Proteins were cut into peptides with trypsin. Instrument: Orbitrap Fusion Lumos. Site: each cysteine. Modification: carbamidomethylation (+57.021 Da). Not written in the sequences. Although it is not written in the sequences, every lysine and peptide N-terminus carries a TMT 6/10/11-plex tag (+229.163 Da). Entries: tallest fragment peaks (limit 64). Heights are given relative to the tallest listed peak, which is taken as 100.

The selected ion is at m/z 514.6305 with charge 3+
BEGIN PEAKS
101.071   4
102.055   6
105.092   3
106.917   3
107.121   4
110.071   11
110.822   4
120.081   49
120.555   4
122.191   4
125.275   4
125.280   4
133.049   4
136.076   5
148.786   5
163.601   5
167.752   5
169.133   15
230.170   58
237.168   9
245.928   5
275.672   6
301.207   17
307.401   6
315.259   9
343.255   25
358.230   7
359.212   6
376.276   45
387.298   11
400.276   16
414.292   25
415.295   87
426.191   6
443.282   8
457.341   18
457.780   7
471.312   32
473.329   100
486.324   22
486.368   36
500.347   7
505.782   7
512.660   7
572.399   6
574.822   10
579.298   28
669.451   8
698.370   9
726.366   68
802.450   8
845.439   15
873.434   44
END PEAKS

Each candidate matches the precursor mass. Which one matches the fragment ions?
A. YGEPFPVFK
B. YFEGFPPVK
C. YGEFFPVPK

C; YGEFFPVPK. The b and y ions that match come to 2 for A, 5 for B and 8 for C.

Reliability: 0.99
Fragment annotation:
- imm. E, 102.055
- imm. F, 120.081
- imm. Y, 136.076
- cleaved tag, 230.170
- y2²⁺, 237.168
- y1, 376.276
- y2, 473.329
- y3, 572.399
- b3, 579.298
- y4, 669.451
- a4, 698.370
- b4, 726.366
- a5, 845.439
- b5, 873.434